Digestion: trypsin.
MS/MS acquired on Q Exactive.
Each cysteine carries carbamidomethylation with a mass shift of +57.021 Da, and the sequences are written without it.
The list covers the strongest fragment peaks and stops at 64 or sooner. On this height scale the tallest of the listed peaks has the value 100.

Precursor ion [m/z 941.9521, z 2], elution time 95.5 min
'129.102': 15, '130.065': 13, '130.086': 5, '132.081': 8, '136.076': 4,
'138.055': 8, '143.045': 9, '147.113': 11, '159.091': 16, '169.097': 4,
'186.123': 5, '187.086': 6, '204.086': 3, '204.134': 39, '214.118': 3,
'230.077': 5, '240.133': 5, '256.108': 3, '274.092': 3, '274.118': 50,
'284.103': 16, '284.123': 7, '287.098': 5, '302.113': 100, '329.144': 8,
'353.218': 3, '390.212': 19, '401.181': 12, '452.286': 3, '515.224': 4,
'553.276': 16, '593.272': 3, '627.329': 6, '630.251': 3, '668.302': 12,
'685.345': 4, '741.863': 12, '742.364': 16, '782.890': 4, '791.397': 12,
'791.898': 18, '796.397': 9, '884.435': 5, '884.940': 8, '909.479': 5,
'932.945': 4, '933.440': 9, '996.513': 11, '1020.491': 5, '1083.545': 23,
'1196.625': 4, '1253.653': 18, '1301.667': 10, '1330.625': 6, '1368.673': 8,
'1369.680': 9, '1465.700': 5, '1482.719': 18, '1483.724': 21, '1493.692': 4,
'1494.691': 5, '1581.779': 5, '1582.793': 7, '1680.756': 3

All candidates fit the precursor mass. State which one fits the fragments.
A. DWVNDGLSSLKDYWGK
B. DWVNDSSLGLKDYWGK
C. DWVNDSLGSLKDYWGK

Answer A: DWVNDGLSSLKDYWGK. Matched b and y ion counts: 24 for A, 21 for B and 22 for C.

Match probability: 99%
Fragment annotation: 302.113 (b(2)+); 274.118 (a(2)+); 204.134 (y(2)+); 1083.545 (y(9)+); 1483.724 (y(13)+ iso1); 390.212 (y(3)+); 1482.719 (y(13)+); 1253.653 (y(11)+); 791.898 (y(14)++ iso1); 284.103 (b(2)-H2O+); 159.091 (imm(W)); 553.276 (y(4)+); 742.364 (y(13)++ iso1); 129.102 (y(1)-H2O+); 401.181 (b(3)+); 741.863 (y(13)++); 791.397 (y(14)++); 668.302 (y(5)+); 996.513 (y(8)+); 147.113 (y(1)+); 796.397 (y(6)+); 933.440 (parent-NH3++); 1369.680 (y(12)+ iso1); 329.144 (int(VND)); 1368.673 (y(12)+); 884.940 (y(15)++ iso1); 1582.793 (y(14)+ iso1); 627.329 (y(11)++); 1330.625 (b(12)+); 1465.700 (y(13)-NH3+); 230.077 (int(ND)); 130.086 (y(1)-NH3+); 287.098 (int(NDG)); 1581.779 (y(14)+); 884.435 (y(15)++); 186.123 (y(2)-H2O+); 909.479 (y(7)+); 1494.691 (b(13)+ iso1); 1196.625 (y(10)+); 1493.692 (b(13)+); 782.890 (y(14)-NH3++); 515.224 (b(4)+); 136.076 (imm(Y)); 932.945 (parent-H2O++); 214.118 (int(VN)); 630.251 (b(5)+); 593.272 (int(KDYW))